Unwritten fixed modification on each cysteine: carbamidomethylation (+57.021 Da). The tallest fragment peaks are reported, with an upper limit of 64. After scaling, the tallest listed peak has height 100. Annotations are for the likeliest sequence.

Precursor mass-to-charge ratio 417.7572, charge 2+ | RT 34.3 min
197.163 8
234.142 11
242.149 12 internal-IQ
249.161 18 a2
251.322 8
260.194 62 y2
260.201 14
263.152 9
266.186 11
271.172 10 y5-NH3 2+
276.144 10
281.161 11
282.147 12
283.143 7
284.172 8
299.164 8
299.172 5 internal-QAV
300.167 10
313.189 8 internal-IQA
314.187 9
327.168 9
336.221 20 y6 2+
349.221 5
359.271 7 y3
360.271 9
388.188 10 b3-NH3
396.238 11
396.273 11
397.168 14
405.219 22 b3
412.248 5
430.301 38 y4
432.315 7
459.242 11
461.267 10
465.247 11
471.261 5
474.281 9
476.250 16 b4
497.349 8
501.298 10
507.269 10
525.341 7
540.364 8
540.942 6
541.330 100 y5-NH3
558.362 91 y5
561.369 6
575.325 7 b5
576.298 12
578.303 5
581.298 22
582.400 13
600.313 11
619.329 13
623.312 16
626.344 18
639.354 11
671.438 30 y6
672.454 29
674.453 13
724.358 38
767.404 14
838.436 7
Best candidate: YIQAVLK
Match confidence: probable, 95%
Chemical formula: C40H67N9O10 | Calculated monoisotopic mass: 833.5011 Da | Error: -1.5 ppm | Matched intensity: 46% | Precursor neutral mass: 833.500 Da | Residues the ladder does not order: L6-K7

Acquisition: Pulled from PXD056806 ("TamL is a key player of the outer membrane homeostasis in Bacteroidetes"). Sample origin: Flavobacterium johnsoniae. Conditions of this sample: medium: CYE medium. Proteins were digested with trypsin. Measurements were performed with timsTOF Pro as the instrument.